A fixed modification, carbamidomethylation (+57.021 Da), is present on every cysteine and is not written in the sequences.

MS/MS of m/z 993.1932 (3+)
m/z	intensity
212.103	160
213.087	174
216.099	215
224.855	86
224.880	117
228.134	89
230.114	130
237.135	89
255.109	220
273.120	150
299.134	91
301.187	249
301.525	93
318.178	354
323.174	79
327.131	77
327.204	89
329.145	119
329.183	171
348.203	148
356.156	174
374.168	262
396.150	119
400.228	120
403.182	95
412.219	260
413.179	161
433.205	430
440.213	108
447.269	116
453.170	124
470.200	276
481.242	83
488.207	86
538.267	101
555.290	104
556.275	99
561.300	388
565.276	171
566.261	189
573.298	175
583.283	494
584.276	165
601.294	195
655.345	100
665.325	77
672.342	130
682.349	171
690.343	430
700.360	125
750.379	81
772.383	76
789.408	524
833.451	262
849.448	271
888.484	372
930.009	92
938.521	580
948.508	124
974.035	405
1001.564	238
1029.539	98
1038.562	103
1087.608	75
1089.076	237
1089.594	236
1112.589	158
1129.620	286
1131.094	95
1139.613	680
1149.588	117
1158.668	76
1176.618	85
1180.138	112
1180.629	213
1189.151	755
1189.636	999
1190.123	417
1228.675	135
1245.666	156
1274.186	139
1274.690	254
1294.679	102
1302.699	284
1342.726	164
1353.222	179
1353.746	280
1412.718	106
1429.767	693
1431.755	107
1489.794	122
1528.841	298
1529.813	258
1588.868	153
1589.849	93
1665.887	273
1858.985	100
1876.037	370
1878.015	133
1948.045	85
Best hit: GSQTGGIVTTEAPIHVSNVQLVVEKDGNK
How sure: confident
Competing matches: none
Modified residues: none; Elemental formula: C127H213N37O45; Precursor error: +2.1 ppm; Matched intensity: 69%; Bonds covered: 23 of 28; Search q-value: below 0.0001; Measured neutral mass: 2976.558 Da
Marked peaks:
1189.151,y22²⁺
1429.767,y13
1139.613,y21²⁺
938.521,y17²⁺
789.408,y7
583.283,b7-H2O
433.205,y4
690.343,y6
974.035,y18²⁺
561.300,y5
888.484,y8
1876.037,y17
318.178,y3
1528.841,y14
1129.620,y10
1302.699,y25²⁺
470.200,b6-H2O
1665.887,y15
374.168,b4
833.451,y15²⁺
1274.690,y24²⁺ M+1
1001.564,y9
1089.076,y20²⁺
255.109,b3-H2O
216.099,int SQ
1180.629,y22-NH3²⁺
601.294,b7
1353.222,y26²⁺
573.298,a7
356.156,b4-H2O
682.349,b8-H2O
329.183,int TGGI
584.276,b7-NH3
1342.726,y12
413.179,b5-H2O
212.103,int QT-H2O
1112.589,y10-NH3
1245.666,y23²⁺
273.120,b3
348.203,int PIH
1274.186,y24²⁺
1228.675,y11
672.342,y6-H2O
230.114,int QT
700.360,b8
447.269,int PIHV
1180.138,y22-H2O²⁺
1412.718,y13-NH3
1038.562,y19²⁺
1294.679,b14-H2O
1858.985,y17-NH3
1029.539,y19-H2O²⁺
1131.094,y21-NH3²⁺
403.182,int TTEA
930.009,y17-NH3²⁺
237.135,int HV
327.204,int GGIV
228.134,int VQ
488.207,b6
772.383,y7-NH3

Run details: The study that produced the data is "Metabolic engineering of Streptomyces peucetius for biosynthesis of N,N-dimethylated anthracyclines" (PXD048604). The sample is from Streptomyces peucetius subsp. caesius. Digestion protease: trypsin. Acquisition: HCD on Q Exactive HF.